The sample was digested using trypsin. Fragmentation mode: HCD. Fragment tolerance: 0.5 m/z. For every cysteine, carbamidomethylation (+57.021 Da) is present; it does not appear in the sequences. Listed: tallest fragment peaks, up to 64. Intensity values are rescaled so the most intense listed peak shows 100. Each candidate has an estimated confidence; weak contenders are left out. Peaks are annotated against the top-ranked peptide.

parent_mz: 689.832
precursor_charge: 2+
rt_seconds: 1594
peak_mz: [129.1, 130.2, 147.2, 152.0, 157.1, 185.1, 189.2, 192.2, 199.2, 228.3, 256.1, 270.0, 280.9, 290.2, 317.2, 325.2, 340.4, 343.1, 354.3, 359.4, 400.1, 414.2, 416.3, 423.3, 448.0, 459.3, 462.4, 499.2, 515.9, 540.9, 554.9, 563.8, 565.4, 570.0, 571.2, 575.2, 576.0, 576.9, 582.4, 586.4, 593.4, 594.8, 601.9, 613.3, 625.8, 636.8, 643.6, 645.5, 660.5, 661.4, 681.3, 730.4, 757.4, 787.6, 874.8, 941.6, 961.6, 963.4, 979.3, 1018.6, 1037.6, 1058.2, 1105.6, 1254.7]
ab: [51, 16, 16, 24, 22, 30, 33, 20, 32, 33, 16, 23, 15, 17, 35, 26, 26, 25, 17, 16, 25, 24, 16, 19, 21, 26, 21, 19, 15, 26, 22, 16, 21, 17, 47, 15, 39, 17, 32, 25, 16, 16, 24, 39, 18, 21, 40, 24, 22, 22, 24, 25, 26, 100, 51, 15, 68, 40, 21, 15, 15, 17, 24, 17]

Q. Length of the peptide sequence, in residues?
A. 16 residues.

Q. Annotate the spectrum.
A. y1-H2O+ at 157.1, a2+ at 189.2, b2-H2O+ at 199.2, y2-H2O+ at 228.3, b3-H2O+ at 256.1, y3+ at 317.2, b5-H2O+ at 400.1, y4+ at 416.3, y6+ at 586.4, y7+ at 643.6, y8+ at 730.4, y9+ at 787.6, y10+ at 874.8, y11+ at 961.6, b12+ at 963.4, y13+ at 1105.6

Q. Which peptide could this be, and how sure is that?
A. DTGGSSSGSGVAVAAR, 99%

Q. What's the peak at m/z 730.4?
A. The ion observed at m/z 730.4 is y8+. It represents the last 8 residues (SGVAVAAR), charge 1+.

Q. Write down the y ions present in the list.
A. y3, y4, y6, y7, y8, y9, y10, y11 and y13.